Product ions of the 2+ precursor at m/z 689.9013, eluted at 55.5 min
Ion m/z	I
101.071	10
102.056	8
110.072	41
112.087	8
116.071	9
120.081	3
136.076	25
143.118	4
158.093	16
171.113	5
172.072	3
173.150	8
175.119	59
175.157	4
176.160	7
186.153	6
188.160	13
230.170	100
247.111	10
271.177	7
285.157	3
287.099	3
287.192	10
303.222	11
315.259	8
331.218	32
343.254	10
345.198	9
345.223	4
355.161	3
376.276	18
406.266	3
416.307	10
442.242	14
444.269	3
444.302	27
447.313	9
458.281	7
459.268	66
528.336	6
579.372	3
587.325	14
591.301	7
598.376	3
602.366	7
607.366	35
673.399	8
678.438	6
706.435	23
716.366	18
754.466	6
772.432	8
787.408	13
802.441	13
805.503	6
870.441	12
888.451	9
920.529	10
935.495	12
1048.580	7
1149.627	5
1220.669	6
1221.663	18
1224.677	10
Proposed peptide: (tmt)-TIYVVDNGLR (prob. 0.99)
Monoisotopic mass: 1377.7819 Da
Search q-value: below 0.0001
Measured neutral mass: 1377.788 Da
Order not shown by the fragments: G8-L9
Assigned peaks:
  112.087 imm. R-NH3
  136.076 imm. Y
  143.118 internal-GL-CO
  158.093 y1-NH3
  171.113 internal-GL
  172.072 internal-NG
  175.119 y1
  230.170 tag ion
  271.177 y2-NH3
  285.157 internal-NGL
  287.099 internal-DNG
  303.222 a1
  331.218 b1
  345.223 y3
  416.307 a2
  442.242 y4-NH3
  444.302 b2
  459.268 y4
  579.372 a3
  607.366 b3
  678.438 a4
  706.435 b4
  772.432 y7
  805.503 b5
  920.529 b6
  935.495 y8
  1048.580 y9

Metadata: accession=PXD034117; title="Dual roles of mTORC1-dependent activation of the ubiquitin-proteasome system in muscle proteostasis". The sample derives from Mus musculus. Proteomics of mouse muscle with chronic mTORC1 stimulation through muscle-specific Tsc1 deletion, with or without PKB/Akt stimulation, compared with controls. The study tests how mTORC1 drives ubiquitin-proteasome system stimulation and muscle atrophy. Conditions of this sample: material: skeletal muscle. Proteolytic enzyme: trypsin. The spectra were recorded on Q Exactive HF.